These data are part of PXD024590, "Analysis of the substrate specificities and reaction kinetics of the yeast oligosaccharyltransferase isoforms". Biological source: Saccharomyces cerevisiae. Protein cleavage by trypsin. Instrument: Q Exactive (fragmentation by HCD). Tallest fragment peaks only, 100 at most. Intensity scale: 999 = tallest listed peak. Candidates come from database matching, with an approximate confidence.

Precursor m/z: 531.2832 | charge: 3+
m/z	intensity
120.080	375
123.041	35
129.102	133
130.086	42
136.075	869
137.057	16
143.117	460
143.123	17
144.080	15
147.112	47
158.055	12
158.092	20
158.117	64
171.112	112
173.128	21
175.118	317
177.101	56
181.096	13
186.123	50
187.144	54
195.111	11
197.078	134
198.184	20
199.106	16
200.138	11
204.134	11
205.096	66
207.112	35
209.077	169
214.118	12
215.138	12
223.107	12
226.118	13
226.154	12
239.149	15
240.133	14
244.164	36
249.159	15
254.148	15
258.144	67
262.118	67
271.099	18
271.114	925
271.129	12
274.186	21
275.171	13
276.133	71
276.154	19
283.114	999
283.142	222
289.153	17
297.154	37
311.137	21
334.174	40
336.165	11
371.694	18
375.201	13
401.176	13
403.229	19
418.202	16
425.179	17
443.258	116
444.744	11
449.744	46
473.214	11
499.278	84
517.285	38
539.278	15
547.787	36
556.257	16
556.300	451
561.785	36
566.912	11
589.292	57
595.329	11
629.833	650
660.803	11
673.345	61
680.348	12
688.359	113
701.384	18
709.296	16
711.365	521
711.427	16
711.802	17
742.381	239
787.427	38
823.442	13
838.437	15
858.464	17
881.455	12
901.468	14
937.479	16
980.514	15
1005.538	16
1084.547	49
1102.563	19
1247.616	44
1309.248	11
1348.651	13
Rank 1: GLYFNVRPQVQDR
Certainty: 99%
Mods: none
Molecular formula: C71H110N22O20
Calculated mass: 1590.8267 Da
Error: +0.7 ppm
Explained intensity: 53%
Bond coverage: 8 of 12
Source protein: Palmitoyltransferase PFA3 (PFA3, P42836)
Observed mass: 1590.828 Da
Matched peaks:
mz,ion
175.118,y1
418.202,y3
742.381,y6
371.694,y6^2
449.744,y7^2
499.278,y8^2
556.300,y9^2
629.833,y10^2
711.365,y11^2
171.112,b2
334.174,b3
158.092,y1-17
401.176,y3-17
881.455,y7-17
980.514,y8-17
547.787,y9-17^2
143.117,a2
186.123,int NV-28
214.118,int NV
226.118,int PQ
262.118,int FN
283.142,int YF-28
311.137,int YF
425.179,int YFN
517.285,int FNVR
120.080,Imm-F
136.075,Imm-Y